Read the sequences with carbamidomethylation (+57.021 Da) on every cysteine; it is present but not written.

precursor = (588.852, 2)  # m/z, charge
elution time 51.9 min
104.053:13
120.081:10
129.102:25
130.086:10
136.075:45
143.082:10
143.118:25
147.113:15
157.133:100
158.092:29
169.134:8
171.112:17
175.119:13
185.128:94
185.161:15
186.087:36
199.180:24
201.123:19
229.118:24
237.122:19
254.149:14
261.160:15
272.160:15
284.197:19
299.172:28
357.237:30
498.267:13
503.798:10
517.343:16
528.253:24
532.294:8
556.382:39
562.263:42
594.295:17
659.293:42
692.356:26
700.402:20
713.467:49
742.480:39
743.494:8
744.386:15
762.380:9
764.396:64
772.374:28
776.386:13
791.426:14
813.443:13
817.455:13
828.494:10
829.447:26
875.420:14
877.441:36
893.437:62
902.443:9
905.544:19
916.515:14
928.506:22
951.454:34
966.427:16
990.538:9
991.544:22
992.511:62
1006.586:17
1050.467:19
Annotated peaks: 147.113 y1 +K, 556.382 y5, 742.480 y7 +SV, 905.544 y8 +Y, 1006.586 y9 +T, 503.798 y9++, 171.112 b2 +GL, 272.160 b3 +T, 129.102 y1-H2O, 130.086 y1-NH3, 201.123 y2-NH3, 254.149 b3-H2O, 813.443 b8-H2O, 143.118 a2, 136.075 imm. Y
Rank 1: GLTYSVPLKAK, 99%
Mods: none
Bond coverage: 5 of 10
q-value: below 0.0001
Order not shown by the fragments: G1-L2, S5-V6, P7-A10
Likely co-fragmented peptide: AIVEGINM[+15.9949]VSK, charge 2, m/z 588.82; its peaks: 185.128 b2, 284.197 b3, 764.396 y7, 893.437 y8, 992.511 y9

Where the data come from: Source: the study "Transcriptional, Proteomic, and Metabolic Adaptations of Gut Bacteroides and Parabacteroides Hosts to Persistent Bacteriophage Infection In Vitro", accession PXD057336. Protease used: trypsin. Recorded with HCD fragmentation (instrument: Orbitrap Exploris 480).